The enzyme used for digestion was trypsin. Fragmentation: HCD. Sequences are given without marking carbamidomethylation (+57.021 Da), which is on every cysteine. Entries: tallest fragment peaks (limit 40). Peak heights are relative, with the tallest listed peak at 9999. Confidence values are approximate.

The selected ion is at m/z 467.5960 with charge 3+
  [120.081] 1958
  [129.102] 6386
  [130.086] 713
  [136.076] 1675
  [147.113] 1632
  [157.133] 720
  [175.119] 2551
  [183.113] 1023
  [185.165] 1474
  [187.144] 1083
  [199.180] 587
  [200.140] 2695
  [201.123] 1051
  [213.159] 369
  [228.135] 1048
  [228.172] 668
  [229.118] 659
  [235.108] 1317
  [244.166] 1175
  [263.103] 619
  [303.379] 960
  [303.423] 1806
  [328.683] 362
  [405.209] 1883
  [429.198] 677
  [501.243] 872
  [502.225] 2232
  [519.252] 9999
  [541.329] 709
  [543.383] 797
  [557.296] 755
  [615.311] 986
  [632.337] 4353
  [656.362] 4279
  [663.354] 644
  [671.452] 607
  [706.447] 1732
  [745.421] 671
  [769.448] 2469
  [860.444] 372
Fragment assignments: y1 at 175.119 | y3 at 405.209 | y4 at 519.252 | y5 at 632.337 | y6 at 745.421 | y7 at 860.444 | b2 at 228.172 | b5 at 541.329 | b6 at 656.362 | b6++ at 328.683 | b7 at 769.448 | y4-H2O at 501.243 | y4-NH3 at 502.225 | y5-NH3 at 615.311 | int. LN-CO at 200.140 | int. ID-CO at 201.123 | int. LN at 228.135 | int. ID at 229.118 | int. EAID at 429.198
Sequence: VKEAIDILNTER
Match probability: 98%
Modified residues: none
Monoisotopic mass: 1399.7671 Da
Mass error: -0.7 ppm
Matched intensity: 58%
Bond coverage: 7 of 11
Measured neutral mass: 1399.766 Da